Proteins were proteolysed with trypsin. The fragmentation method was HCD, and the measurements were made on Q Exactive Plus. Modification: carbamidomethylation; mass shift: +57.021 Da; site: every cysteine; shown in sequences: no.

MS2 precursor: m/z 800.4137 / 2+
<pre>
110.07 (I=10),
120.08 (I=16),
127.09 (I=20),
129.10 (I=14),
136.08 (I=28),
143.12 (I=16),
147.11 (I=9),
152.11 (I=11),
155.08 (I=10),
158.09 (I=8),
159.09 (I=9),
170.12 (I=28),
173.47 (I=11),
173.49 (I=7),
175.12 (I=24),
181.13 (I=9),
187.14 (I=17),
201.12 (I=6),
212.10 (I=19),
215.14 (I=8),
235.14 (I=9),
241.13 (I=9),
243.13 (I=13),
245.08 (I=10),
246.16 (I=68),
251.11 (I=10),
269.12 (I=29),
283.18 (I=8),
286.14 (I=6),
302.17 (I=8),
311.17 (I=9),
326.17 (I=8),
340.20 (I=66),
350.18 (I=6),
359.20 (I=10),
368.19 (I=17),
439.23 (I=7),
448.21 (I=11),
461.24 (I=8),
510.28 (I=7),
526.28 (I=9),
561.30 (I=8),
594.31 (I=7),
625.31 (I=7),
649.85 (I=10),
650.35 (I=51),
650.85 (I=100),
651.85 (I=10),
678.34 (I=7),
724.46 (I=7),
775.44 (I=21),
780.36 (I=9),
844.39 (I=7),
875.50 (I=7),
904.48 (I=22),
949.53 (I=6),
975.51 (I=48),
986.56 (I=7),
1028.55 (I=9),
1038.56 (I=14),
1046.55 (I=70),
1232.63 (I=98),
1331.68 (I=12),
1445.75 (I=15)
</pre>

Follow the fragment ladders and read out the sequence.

Since the precursor at m/z 800.4137 has charge 2+, its neutral mass is 1598.813 Da.

y series, read from the C-terminus, starting from water plus a proton (19.018):
y1 175.12: +156.10 = R
y2 246.16: +71.04 = A
y4 448.21: +202.05 = a mass that would fit D + S
y5 561.30: +113.09 = L/I
y? 775.44: +214.14 = a mass that would fit L/I + T
y? 904.48: +129.04 = E
y? 975.51: +71.03 = A
y? 1046.55: +71.04 = A
y? 1232.63: +186.08 = W
y? 1445.75: +213.12 = a mass that would fit G + R, or N + V
From: last y ion; to: whole peptide (MH+); difference: 154.07 = a mass that would fit G + P

Here is the b series, read from the N-terminus and starting from a proton (1.007):
b2 155.08: +154.07 = a mass that would fit G + P
b3 212.10: +57.02 = G
b4 269.12: +57.02 = G
b5 368.19: +99.07 = V
b7 625.31: +257.12 = a mass that would fit A + W, or E + K, or E + Q

These singly charged ions give only part of the sequence: <gap 154.07>GGVWAAE<gap 214.14>L<gap 202.05>AR. L stands for leucine or isoleucine, which have the same mass.

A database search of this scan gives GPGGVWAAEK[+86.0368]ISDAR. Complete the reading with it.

GP accounts for the 154.07 gap (calc. 154.074).
K[+86.0368] accounts for the 214.14 gap (calc. 214.132).
SD accounts for the 202.05 gap (calc. 202.059).
Calculated mass 1598.805 Da; observed 1598.813 Da.

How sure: 0.90
Fragment matches: 1232.63 -> y10 | 1046.55 -> y9 | 246.16 -> y2 | 340.20 -> a5 | 975.51 -> y8 | 269.12 -> b4 | 175.12 -> y1 | 904.48 -> y7 | 775.44 -> y6 | 127.09 -> a2 | 212.10 -> b3 | 368.19 -> b5 | 1445.75 -> y13 | 1331.68 -> y11 | 448.21 -> y4 | 155.08 -> b2 | 159.09 -> imm(W) | 311.17 -> int(PGGV) | 1028.55 -> y9-H2O | 241.13 -> a4 | 561.30 -> y5 | 158.09 -> y1-NH3 | 678.34 -> b8-H2O | 625.31 -> b7 | 201.12 -> int(IS) | 350.18 -> b5-H2O